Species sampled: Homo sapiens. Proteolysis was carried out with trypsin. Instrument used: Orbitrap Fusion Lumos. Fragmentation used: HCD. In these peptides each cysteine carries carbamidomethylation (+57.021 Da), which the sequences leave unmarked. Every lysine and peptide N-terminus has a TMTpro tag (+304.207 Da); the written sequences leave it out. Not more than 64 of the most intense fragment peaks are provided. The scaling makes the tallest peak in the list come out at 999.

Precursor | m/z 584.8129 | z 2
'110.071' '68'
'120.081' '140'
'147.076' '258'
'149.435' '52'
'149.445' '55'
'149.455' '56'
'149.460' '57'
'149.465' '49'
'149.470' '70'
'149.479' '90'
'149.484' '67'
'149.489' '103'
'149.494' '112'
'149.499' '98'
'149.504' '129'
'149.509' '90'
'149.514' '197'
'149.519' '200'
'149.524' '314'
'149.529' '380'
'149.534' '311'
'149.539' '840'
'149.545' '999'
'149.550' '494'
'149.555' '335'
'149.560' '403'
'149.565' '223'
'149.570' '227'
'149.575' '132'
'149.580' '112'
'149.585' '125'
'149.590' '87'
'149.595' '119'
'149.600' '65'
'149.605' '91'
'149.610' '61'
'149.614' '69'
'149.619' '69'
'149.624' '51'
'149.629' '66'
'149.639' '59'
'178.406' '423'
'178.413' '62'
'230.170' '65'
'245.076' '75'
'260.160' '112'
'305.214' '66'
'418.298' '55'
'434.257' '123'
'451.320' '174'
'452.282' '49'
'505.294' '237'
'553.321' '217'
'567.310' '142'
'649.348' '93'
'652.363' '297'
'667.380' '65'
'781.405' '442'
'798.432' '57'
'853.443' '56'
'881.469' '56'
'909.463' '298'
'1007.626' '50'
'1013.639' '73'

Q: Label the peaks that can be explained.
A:
- y1, 147.076
- y2, 260.160
- b1, 434.257
- b2, 505.294
- b3, 652.363
- b4, 781.405
- b5, 909.463
- a5, 881.469
- imm. F, 120.081
- intact tag, 305.214

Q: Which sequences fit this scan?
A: EAFEQLQ [98%]

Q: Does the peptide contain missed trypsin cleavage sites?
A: No missed cleavages.

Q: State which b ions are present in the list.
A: b1, b2, b3, b4 and b5.

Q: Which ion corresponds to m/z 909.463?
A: At m/z 909.463: b5, corresponding to the first 5 residues (EAFEQ), charge 1+.

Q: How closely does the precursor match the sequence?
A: theoretical_mz=584.8121; error=+1.4 ppm.